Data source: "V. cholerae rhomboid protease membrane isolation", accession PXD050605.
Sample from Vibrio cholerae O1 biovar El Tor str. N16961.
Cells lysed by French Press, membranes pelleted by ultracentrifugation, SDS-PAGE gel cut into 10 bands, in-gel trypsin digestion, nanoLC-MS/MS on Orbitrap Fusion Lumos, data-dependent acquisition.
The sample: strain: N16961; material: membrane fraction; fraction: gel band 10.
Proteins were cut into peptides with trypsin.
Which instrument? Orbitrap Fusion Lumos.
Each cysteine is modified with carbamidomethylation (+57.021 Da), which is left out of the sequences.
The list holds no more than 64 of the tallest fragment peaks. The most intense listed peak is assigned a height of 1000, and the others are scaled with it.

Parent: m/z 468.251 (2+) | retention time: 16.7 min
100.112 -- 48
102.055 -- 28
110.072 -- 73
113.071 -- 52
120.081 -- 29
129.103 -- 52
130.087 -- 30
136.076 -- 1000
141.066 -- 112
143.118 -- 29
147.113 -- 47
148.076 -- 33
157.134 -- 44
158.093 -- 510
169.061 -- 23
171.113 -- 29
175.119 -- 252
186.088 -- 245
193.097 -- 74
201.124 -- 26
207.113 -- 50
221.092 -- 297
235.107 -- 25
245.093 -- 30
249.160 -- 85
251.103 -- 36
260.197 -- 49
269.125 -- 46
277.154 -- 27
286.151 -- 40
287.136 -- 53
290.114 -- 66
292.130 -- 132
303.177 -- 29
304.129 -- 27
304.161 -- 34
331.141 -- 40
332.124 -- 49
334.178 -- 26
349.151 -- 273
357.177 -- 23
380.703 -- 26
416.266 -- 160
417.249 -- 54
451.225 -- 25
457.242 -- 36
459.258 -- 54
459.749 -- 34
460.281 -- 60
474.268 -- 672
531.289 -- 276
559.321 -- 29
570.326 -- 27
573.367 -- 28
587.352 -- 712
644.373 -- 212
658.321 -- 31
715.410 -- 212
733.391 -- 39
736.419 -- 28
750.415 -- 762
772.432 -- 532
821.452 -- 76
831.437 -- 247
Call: NAYLGIER
Conf.: near certain
PTMs: none
Theoretical neutral mass: 934.4872 Da
Bond coverage: 7 of 7
From protein: PF03932 family protein CutC (cutC, Q9KU00)
Organism: Vibrio cholerae
Fragment assignments: 102.06 imm. E, 136.08 imm. Y, 143.12 internal-LG-CO, 158.09 a(2)+, 169.06 b(2)-NH3+, 171.11 internal-LG, 175.12 y(1)+, 186.09 b(2)+, 207.11 internal-AY-CO, 235.11 internal-AY, 249.16 internal-YL-CO, 277.15 internal-YL, 286.15 y(2)-H2O+, 287.14 y(2)-NH3+, 304.16 y(2)+, 331.14 b(3)-H2O+, 332.12 b(3)-NH3+, 334.18 internal-YLG, 349.15 b(3)+, 417.25 y(3)+, 457.24 y(4)-NH3+, 474.27 y(4)+, 570.33 y(5)-NH3+, 587.35 y(5)+, 733.39 y(6)-NH3+, 750.42 y(6)+, 821.45 y(7)+